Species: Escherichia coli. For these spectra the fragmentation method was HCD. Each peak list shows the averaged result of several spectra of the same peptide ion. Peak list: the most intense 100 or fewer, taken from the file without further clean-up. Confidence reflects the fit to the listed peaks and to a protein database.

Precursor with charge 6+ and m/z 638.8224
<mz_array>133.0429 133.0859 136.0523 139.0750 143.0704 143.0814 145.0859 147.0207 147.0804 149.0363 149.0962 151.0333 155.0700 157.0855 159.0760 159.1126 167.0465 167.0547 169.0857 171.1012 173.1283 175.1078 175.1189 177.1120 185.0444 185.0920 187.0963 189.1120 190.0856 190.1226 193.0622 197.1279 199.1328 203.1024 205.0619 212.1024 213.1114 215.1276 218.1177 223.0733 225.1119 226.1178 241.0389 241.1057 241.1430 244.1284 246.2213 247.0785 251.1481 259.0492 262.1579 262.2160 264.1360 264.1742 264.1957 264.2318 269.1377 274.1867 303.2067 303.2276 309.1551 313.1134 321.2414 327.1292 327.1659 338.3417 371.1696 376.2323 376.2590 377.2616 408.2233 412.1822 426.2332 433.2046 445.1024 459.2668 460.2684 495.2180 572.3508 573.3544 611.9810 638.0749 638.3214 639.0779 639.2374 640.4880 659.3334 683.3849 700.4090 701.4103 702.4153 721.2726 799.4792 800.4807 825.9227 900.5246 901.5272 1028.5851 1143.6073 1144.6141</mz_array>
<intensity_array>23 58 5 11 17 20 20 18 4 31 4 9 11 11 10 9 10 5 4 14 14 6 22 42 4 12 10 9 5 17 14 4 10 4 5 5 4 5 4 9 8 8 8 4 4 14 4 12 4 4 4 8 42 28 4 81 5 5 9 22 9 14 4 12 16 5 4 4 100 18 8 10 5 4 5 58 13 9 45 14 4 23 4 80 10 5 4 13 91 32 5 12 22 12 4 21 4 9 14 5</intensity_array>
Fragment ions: y1+ at 175.1189 | y2+ at 274.1867 | y4+ at 459.2668 | y5+ at 572.3508 | y6+ at 700.4090 | y7+ at 799.4792 | y8+ at 900.5246 | y9+ at 1028.5851 | y10+ at 1143.6073 | b2+ at 143.0814 | b3+ at 244.1284 | y6-NH3+ at 683.3849 | b3-H2O+ at 226.1178 | b4-H2O+ at 327.1659 | b5-H2O+ at 426.2332 | imm(C(cam)) at 133.0429 | y4+ isotope at 460.2684 | y5+ isotope at 573.3544 | y6+ isotope at 701.4103 | y6+ 2nd isotope at 702.4153 | y7+ isotope at 800.4807 | y8+ isotope at 901.5272 | y10+ isotope at 1144.6141
Plausible peptides:
1) AATTVN[Deamidated]GGTVHFKGEVVNAAC[Carbamidomethyl]AVDAGSVDQTVQLGQVR, probability 70%
2) AATTVNGGTVHFKGEVVN[Deamidated]AAC[Carbamidomethyl]AVDAGSVDQTVQLGQVR, probability 20%
From protein: Type-1 fimbrial protein, A chain (fimA, P04128)
Protein positions: 24-61